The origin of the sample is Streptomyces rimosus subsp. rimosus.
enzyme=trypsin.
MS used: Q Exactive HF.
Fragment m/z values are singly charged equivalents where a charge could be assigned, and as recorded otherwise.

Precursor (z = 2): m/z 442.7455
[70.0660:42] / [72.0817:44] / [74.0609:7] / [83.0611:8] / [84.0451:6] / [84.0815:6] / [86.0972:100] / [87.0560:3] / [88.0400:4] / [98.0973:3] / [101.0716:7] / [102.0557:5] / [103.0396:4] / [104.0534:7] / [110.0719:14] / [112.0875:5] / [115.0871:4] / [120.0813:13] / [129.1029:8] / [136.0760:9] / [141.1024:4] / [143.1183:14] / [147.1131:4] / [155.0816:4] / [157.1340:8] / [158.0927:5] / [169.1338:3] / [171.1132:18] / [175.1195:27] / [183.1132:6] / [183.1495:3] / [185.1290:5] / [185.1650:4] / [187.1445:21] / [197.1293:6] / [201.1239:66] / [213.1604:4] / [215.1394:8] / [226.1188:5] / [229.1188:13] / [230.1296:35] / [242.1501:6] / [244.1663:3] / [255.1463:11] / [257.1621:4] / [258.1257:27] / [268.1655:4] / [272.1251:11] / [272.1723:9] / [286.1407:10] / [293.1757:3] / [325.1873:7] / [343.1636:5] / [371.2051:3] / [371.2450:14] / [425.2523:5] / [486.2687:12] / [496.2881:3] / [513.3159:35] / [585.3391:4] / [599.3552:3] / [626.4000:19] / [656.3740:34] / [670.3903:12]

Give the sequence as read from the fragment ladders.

Charge 2+ and m/z 442.7455 put the neutral mass of the precursor at 883.476 Da.

y ions: C-terminus first, starting mass water plus a proton (19.018):
y1 175.1195: +156.1017 = R
y2 272.1723: +97.0528 = P
y3 371.2450: +99.0727 = V
y4 486.2687: +115.0237 = D
y5 599.3552: +113.0865 = L/I
y6 656.3740: +57.0188 = G
The whole peptide (MH+) lies 228.11 above the last y ion, matching a mass that would fit D + L/I, or E + V, or M + P

b ions, from the N-terminus, starting at a proton (1.007):
b2 229.1188: +228.1115 = a mass that would fit D + L/I, or E + V, or M + P
b3 286.1407: +57.0219 = G

Result: {228.1115}GLDVPR, incomplete where a mass is shown. Read L as L or I.

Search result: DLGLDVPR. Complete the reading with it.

DL weighs 228.111, for the gap of 228.1115.
Calculated mass 883.476 Da; observed 883.476 Da.

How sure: confident
Peak identities: 70.0660 is P immonium, 72.0817 is V immonium, 86.0972 is L/I immonium, 88.0400 is a1, 112.0875 is R-NH3 immonium, 143.1183 is internal LG-CO, 158.0927 is y1-NH3, 169.1338 is internal VP-CO, 171.1132 is internal LG, 175.1195 is y1, 197.1293 is internal VP, 201.1239 is a2, 229.1188 is b2, 255.1463 is y2-NH3, 272.1723 is y2, 286.1407 is b3, 371.2450 is y3, 486.2687 is y4, 599.3552 is y5, 656.3740 is y6